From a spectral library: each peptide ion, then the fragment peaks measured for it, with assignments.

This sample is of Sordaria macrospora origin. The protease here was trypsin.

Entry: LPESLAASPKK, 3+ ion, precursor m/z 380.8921
84.04	3	imm. E-H2O
84.08	15	imm. K-NH3
86.10	100	imm. L/I
102.05	4	imm. E
110.07	6	?
126.45	2	?
129.10	32	y1-H2O+
130.09	10	y1-NH3+
136.08	3	?
147.11	14	y1+
157.10	3	?
173.13	9	int. SL-CO
183.15	6	a2+
186.63	3	y3++
189.09	2	?
199.07	4	?
199.11	30	int. PE-CO
201.12	4	int. SL
211.14	7	b2+
226.15	31	int. PK
227.10	31	int. PE
230.15	5	y4++
244.16	2	?
246.18	2	?
272.16	2	int. SLA
275.21	7	y2+
296.12	7	int. PES-H2O
312.15	7	?
313.19	6	int. SPK
314.13	19	int. PES
329.19	2	?
337.19	6	?
343.20	15	y10+++
354.25	4	y3-H2O+
372.26	47	y3+
383.19	4	?
399.22	6	a4+
409.21	11	b4-H2O+
427.22	20	b4+
441.28	4	y4-H2O+
450.24	2	?
456.76	4	y9-H2O++
457.29	8	?
459.29	33	y4+
470.26	6	?
480.24	3	?
498.26	11	int. PESLA
505.28	2	y10-H2O++
512.31	16	y5-H2O+
514.29	17	y10++
522.29	3	b5-H2O+
530.33	31	y5+
540.30	6	b5+
551.28	2	?
569.29	8	int. PESLAA
583.35	5	y6-H2O+
601.37	34	y6+
611.34	2	b6+
638.32	3	?
714.45	10	y7+
783.46	3	?
801.48	41	y8+
912.51	3	y9-H2O+
930.53	18	y9+
P(correct): 99%

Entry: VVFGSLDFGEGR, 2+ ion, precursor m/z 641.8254
101.07	1	?
110.07	2	?
120.08	31	imm. F
129.10	1	?
136.08	1	?
147.11	1	?
171.15	63	a2+
173.13	3	int. SL-CO
175.12	2	y1+
177.10	3	int. FG-CO
183.11	3	int. SL-H2O
183.15	4	?
199.14	34	b2+
201.12	5	int. SL
205.10	8	int. FG
211.14	1	?
219.15	3	?
232.14	10	y2+
247.15	1	?
274.12	5	int. FGS-H2O
292.13	8	int. FGS
301.19	1	?
317.22	2	?
339.20	3	?
359.21	2	?
373.18	1	?
377.22	2	?
418.20	11	y4+
460.22	1	y9-H2O++
502.24	1	?
533.75	2	y10-H2O++
548.25	1	y5-NH3+
565.27	43	y5+
578.32	1	?
628.36	4	?
680.30	37	y6+
725.39	1	?
729.82	1	?
793.39	18	y7+
840.43	2	?
862.43	2	?
880.41	23	y8+
919.42	2	y9-H2O+
937.43	59	y9+
938.42	1	?
1066.49	5	y10-H2O+
1084.51	100	y10+
1183.57	2	y11+
P(correct): 99%

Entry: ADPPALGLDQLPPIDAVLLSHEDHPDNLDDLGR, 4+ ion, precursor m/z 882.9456
244.09	3	?
266.15	4	int. PPA
286.14	1	int. GLD
308.20	2	int. LPP
345.22	9	y3+
379.23	3	int. PPAL
381.17	1	b4+
414.20	1	int. GLDQ
423.22	9	int. PPID
460.25	4	y4+
494.26	4	int. PPIDA
527.28	2	?
549.34	3	int. PPALGL
565.30	10	b6+
575.27	1	y5+
593.33	2	int. PPIDAV
622.32	2	b7+
664.37	7	?
681.39	1	?
706.41	2	?
735.41	4	b8+
792.42	12	?
802.40	6	y7+
808.44	2	?
814.40	1	?
836.68	6	?
836.93	2	?
877.51	4	?
888.47	2	?
905.51	30	?
907.48	2	?
917.42	1	y8+
978.49	3	b10+
1014.49	16	y9+
1091.57	9	b11+
1115.24	1	?
1122.54	1	y20++
1123.05	2	y20++ iso1
1151.54	9	y10+
1172.06	3	?
1175.61	2	?
1176.63	2	?
1219.62	11	y22++
1220.11	29	?
1266.56	2	y11+
1276.63	1	?
1287.65	8	?
1395.59	1	y12+
1424.70	3	?
1532.66	5	y13+
1619.68	2	?
1619.70	11	y14+
1688.91	2	?
1732.79	9	y15+
1788.98	3	?
1845.88	11	y16+
1944.95	5	y17+
2015.98	10	y18+
2131.01	16	y19+
2341.11	5	?
2341.14	26	y21+
2420.17	7	?
2420.20	5	y22-H2O+
2438.19	100	y22+
P(correct): 99%

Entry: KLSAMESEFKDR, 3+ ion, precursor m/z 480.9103
102.06	28	imm. E
104.05	23	imm. M
110.07	13	?
120.08	21	imm. F
129.10	98	?
136.08	11	?
159.08	8	?
173.13	6	?
175.12	42	y1+
183.11	5	?
197.16	16	?
201.12	3	?
217.08	6	?
254.15	12	?
259.09	4	?
261.09	8	?
261.16	12	?
267.11	16	?
283.66	4	?
290.12	4	int. SAM
290.15	15	y2+
362.18	10	?
373.69	5	?
374.19	18	b7++
380.19	7	?
391.69	5	?
418.24	22	y3+
419.16	3	int. SAME
436.76	5	?
449.22	8	?
467.22	4	?
475.57	13	?
518.23	5	?
521.24	9	y8++
521.74	13	?
530.60	6	?
531.29	7	b5+
554.26	3	?
556.76	6	y9++
557.26	14	?
565.31	53	y4+
591.77	3	?
600.27	16	y10++
600.77	43	?
610.98	6	?
616.98	7	?
657.32	17	?
660.34	4	b6+
683.30	6	?
694.35	14	y5+
764.36	4	y6-NH3+
781.38	67	y6+
892.41	13	y7-H2O+
910.43	33	y7+
987.54	6	?
1041.46	7	y8+
1042.47	19	?
1112.49	3	y9+
1113.49	8	?
1200.53	4	?
1295.61	3	?
1606.80	100	?
1702.87	9	?
1719.89	52	?
P(correct): 99%